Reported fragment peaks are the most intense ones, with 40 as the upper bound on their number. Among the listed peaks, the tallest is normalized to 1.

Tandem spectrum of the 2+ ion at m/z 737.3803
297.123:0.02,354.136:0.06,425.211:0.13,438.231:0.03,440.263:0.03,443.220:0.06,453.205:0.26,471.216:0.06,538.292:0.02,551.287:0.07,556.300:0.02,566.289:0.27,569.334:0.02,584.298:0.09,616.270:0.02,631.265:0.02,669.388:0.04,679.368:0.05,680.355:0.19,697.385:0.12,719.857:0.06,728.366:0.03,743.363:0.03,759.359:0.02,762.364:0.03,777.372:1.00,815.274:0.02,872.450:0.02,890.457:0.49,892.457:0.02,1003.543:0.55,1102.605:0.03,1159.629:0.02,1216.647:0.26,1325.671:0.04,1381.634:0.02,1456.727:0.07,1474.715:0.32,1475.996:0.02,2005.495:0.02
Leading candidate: EQGGVLLPEQFEK
Conf.: very high
Alternative assignments: none
Mods: none; Chemical formula: C66H104N16O22; Theoretical neutral mass: 1472.7511 Da; Error: -3.4 ppm; Bond coverage: 6 of 12; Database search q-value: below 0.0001; Protein match: WIBG Mago-binding domain-containing protein (PDIGIT_LOCUS8331, A0A9W4UID4); Location: 156-168; Observed mass: 1472.746 Da; Order not shown by the fragments: E1-Q2, P8-K13
Annotated peaks:
m/z 777.372: y6
m/z 1003.543: y8
m/z 890.457: y7
m/z 566.289: b6-H2O
m/z 453.205: b5-H2O
m/z 1216.647: y11
m/z 680.355: b7-NH3
m/z 697.385: b7
m/z 584.298: b6
m/z 443.220: a5
m/z 471.216: b5
m/z 354.136: b4-H2O
m/z 679.368: b7-H2O
m/z 669.388: a7
m/z 1102.605: y9
m/z 728.366: prec-H2O(2+)
m/z 631.265: internal PEQFE
m/z 759.359: y6-H2O
m/z 1159.629: y10
m/z 872.450: y7-H2O

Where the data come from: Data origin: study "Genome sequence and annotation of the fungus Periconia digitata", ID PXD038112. The sample was obtained from Periconia digitata. Recorded for this sample: strain: Y3 (CNCM I-4278); material: mycelium. Protein digestion was performed with trypsin. MS instrument: timsTOF Pro.